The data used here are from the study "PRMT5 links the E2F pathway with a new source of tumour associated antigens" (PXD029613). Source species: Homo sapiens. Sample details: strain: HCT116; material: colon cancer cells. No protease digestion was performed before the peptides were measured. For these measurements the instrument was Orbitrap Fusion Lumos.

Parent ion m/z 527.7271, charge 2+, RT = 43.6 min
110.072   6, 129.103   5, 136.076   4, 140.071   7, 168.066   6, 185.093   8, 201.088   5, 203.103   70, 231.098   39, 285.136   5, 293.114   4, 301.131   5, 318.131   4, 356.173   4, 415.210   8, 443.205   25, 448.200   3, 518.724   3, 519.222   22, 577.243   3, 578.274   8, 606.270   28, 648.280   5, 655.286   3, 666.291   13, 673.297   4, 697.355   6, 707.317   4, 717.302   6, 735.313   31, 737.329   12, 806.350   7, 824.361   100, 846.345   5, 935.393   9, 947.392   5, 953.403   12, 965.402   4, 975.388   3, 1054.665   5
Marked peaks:
110.072 Imm-H
136.076 Imm-Y
201.088 y2-H2O
203.103 a2
231.098 b2
285.136 FH internal
293.114 YE internal
301.131 HY internal
318.131 b3
356.173 AFH internal
443.205 SAFH internal
448.200 FHY internal
518.724 prec-H2O++
519.222 y4
577.243 FHYE internal
648.280 y5-H2O
655.286 b6-H2O
666.291 y5
673.297 b6
737.329 y6
806.350 y7-H2O
824.361 y7
935.393 y8-H2O
947.392 b8-H2O
953.403 y8
965.402 b8
Candidates, best first: {"TESAFHYEA": 0.99}
Mods: none; Error: -0.7 ppm; Intensity explained: 74%; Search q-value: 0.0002; Protein match: Integrin beta-4 (ITGB4, P16144); Protein positions: 263-271; Neutral mass: 1053.440 Da; Residues the ladder does not order: Y7-E8